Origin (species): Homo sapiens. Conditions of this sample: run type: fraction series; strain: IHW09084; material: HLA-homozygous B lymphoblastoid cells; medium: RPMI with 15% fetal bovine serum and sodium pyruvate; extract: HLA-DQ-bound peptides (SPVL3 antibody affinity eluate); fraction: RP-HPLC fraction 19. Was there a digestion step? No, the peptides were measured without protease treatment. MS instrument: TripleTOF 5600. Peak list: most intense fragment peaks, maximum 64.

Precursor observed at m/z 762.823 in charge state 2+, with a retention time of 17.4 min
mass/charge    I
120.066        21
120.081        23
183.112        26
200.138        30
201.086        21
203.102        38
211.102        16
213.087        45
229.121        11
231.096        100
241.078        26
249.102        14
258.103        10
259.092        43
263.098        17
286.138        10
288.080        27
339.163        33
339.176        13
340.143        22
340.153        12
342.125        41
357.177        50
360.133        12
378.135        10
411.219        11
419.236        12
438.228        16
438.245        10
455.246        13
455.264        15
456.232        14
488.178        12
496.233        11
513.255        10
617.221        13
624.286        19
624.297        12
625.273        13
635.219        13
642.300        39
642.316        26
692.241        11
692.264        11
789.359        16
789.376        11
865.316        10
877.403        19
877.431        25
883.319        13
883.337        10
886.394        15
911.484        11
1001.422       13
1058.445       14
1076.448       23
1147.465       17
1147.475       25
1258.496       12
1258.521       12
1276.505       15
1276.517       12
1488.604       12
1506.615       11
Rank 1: QVEVGEFDDGAEET
Estimated confidence: 0.99
Molecular formula: C63H93N15O29
Monoisotopic mass: 1523.6264 Da
Matched intensity: 49%
Protein: SPARC (SPARC, P09486)
Location: 49-62
Species: Homo sapiens
Residues the ladder does not order: Q1-E3, V4-E6, D8-G10
Labelled peaks: y(1) +T = 120.066, y(8) = 883.337, b(3) +QVE = 357.177, b(6) +VGE = 642.316, b(7) +F = 789.376, b(10) +DDG = 1076.448, b(11) +A = 1147.475, b(12) +E = 1276.517, y(2)-H2O = 231.096, y(3)-H2O = 360.133, y(8)-H2O = 865.316, b(3)-H2O = 339.163, b(3)-NH3 = 340.153, b(4)-H2O = 438.228, b(5)-NH3 = 496.233, b(6)-H2O = 624.297, b(6)-NH3 = 625.273, b(8)-H2O = 886.394, b(9)-H2O = 1001.422, b(10)-H2O = 1058.445, b(12)-H2O = 1258.521, a(2) = 200.138, int AE = 201.086, int EE = 259.092, int EVG = 286.138, int DDG = 288.080, Imm-F = 120.081